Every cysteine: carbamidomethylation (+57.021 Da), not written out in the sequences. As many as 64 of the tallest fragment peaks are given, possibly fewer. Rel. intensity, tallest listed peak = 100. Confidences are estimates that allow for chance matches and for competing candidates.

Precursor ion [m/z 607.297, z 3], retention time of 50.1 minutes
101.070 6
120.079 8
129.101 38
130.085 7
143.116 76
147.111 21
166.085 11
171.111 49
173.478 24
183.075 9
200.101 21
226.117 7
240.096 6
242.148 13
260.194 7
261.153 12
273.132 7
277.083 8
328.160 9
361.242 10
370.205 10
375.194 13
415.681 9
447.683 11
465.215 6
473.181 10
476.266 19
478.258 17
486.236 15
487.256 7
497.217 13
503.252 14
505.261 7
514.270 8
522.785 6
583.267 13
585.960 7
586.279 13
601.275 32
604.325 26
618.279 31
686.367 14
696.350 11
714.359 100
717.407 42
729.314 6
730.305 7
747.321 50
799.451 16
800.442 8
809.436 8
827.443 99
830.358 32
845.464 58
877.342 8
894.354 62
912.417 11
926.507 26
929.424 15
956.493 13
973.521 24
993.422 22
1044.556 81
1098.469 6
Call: KLEDDILVM[+15.9949]EDQNNK (99%)
Modifications: oxidation on M9
Molecular formula: C75H126N20O30S
Calculated mass: 1818.8669 Da
Bonds covered: 10 of 14
From protein: Myosin-11-like isoform X1 (ROHU_015601, A0A498NNZ3)
Protein positions: 858-872
Species: Labeo rohita
Matched peaks: 101.070 is immonium Q; 129.101 is y1-H2O; 130.085 is y1-NH3; 147.111 is y1; 261.153 is y2; 277.083 is internal-M[+15.9949]E; 375.194 is y3; 415.681 is y7-CH4SO++; 447.683 is y7++; 465.215 is y8-CH4SO++; 473.181 is internal-LEDD; 497.217 is y8++; 503.252 is y4; 583.267 is b5-H2O; 585.960 is p-CH4SO+++; 601.275 is b5; 618.279 is y5; 686.367 is a6; 696.350 is b6-H2O; 714.359 is b6; 729.314 is y6-H2O; 747.321 is y6; 799.451 is a7; 809.436 is b7-H2O; 827.443 is b7; 830.358 is y7-CH4SO; 894.354 is y7; 926.507 is b8; 929.424 is y8-CH4SO; 993.422 is y8
Likely interfering peptide: AVAQQLQDTLK (2+), giving 171.111 is b2; 242.148 is b3; 260.194 is y2; 361.242 is y3; 370.205 is b4; 476.266 is y4; 604.325 is y5; 717.407 is y6; 845.464 is y7; 973.521 is y8; 1044.556 is y9

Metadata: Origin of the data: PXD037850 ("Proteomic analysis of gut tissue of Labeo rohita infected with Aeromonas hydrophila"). The sample comes from Labeo rohita. Recorded for this sample: material: intestine tissue; treatment: vehicle (PBS injection); time: 48 hours post infection. The peptides result from digestion with trypsin. Spectra from Orbitrap Fusion, fragmentation method HCD.